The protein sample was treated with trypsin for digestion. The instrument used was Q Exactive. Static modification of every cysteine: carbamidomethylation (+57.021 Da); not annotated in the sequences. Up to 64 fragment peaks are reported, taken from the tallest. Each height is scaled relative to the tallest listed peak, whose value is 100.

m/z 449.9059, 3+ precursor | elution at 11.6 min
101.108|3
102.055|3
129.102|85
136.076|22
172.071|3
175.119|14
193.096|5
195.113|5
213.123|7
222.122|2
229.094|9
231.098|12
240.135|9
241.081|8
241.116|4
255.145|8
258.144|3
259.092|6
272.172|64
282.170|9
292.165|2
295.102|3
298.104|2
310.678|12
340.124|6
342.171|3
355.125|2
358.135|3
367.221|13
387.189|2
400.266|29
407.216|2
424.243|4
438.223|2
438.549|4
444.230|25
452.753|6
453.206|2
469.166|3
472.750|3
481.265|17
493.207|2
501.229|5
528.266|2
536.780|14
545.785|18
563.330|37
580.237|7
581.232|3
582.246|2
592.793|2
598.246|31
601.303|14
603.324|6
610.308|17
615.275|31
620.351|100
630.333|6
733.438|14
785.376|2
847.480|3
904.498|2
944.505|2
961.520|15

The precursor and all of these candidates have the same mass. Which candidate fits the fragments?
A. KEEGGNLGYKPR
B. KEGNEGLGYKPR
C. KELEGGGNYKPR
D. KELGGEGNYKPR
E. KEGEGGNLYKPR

Answer: A
Matched b and y ions per candidate: 22 for A, 14 for B, 9 for C, 9 for D and 14 for E.

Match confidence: 99%
Fragment matches: 101.11 (a1); 102.06 (imm. E); 136.08 (imm. Y); 172.07 (internal-GN); 175.12 (y1); 229.09 (internal-GGN); 231.10 (internal-EE-CO); 240.14 (b2-H2O); 241.08 (internal-EE-H2O); 241.12 (b2-NH3); 255.15 (y2-NH3); 258.14 (b2); 259.09 (internal-EE); 272.17 (y2); 282.17 (y4^2+); 292.17 (internal-YK); 310.68 (y5^2+); 358.14 (internal-EGGN); 367.22 (y6^2+); 387.19 (b3); 400.27 (y3); 424.24 (y7^2+); 444.23 (parent-NH3^3+); 452.75 (y8^2+); 472.75 (y9-NH3^2+); 481.27 (y9^2+); 501.23 (b5); 536.78 (y10-H2O^2+); 545.79 (y10^2+); 563.33 (y4); 598.25 (b6-NH3); 601.30 (y11-H2O^2+); 603.32 (y5-NH3); 610.31 (y11^2+); 615.28 (b6); 620.35 (y5); 733.44 (y6); 785.38 (b8); 847.48 (y7); 904.50 (y8); 961.52 (y9)